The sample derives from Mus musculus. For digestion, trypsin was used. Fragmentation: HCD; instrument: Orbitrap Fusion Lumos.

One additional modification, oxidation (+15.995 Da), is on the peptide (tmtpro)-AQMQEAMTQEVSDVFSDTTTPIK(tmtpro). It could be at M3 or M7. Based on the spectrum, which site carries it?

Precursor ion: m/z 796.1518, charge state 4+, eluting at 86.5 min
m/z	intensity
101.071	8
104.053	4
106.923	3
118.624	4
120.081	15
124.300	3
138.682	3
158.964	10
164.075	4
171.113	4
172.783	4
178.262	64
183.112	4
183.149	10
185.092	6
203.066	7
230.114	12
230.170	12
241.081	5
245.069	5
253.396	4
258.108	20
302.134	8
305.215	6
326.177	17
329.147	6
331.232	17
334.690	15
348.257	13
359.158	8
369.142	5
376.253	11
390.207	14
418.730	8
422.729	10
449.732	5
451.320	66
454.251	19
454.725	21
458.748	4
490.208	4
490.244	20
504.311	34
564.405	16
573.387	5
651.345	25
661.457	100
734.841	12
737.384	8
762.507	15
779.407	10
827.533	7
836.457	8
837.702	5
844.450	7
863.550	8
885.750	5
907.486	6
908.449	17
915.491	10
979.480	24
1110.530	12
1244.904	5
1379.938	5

M3 is the site: (tmtpro)-AQM(ox)QEAMTQEVSDVFSDTTTPIK(tmtpro). It is M3, and not M7, that fits b3 at 651.345, b5 at 908.449 and b6 at 979.480.

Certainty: high, 99%
Fragment assignments:
451.320,y1
564.405,y2
661.457,y3
331.232,y3++
762.507,y4
863.550,y5
376.253,b1
504.311,b2
651.345,b3
779.407,b4
908.449,b5
979.480,b6
1110.530,b7
844.450,b5-CH4SO
915.491,b6-CH4SO
348.257,a1
203.066,internal-SD
230.114,internal-TQ
258.108,internal-QE
302.134,internal-VSD
329.147,internal-QEA
359.158,internal-TQE
101.071,immonium Q
104.053,immonium M
120.081,immonium F
305.215,cleaved tag